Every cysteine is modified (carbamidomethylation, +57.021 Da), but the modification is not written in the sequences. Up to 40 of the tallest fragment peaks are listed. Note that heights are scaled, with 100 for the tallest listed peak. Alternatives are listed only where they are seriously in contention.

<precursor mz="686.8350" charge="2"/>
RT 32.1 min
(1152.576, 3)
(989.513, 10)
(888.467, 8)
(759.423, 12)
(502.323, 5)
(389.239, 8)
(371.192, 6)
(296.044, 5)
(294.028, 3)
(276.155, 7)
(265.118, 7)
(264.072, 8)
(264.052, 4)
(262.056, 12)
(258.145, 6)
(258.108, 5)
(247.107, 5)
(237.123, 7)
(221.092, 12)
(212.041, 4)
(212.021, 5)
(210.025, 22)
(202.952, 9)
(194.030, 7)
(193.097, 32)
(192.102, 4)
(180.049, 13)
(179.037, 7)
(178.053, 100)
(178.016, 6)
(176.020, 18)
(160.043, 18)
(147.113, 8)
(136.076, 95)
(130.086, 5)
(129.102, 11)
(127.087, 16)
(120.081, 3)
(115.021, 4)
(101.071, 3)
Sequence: GYYTEGAEIIEK, probability 0.99
Chemical formula: C62H93N13O22
Matched intensity: 48%
Bond coverage: 8 of 11
Order not shown by the fragments: G1-Y2, G6-E8
Peak assignments: 129.10 -> y1-H2O, 130.09 -> y1-NH3, 136.08 -> immonium Y, 147.11 -> y1, 193.10 -> a2, 221.09 -> b2, 237.12 -> int YT-CO, 247.11 -> int YT-H2O, 258.11 -> int EGA, 258.15 -> y2-H2O, 265.12 -> int YT, 276.16 -> y2, 371.19 -> int GAEI, 389.24 -> y3, 502.32 -> y4, 759.42 -> y7, 888.47 -> y8, 989.51 -> y9, 1152.58 -> y10

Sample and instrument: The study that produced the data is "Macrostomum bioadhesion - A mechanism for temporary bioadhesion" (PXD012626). Biological source: Macrostomum lignano. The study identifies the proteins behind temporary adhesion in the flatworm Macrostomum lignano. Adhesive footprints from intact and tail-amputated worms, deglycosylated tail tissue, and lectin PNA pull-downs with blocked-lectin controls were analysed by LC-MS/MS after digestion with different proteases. Sample conditions: strain: DV1; material: adhesive footprints. Protein digestion was performed with trypsin. Run on Q Exactive, fragmented with HCD.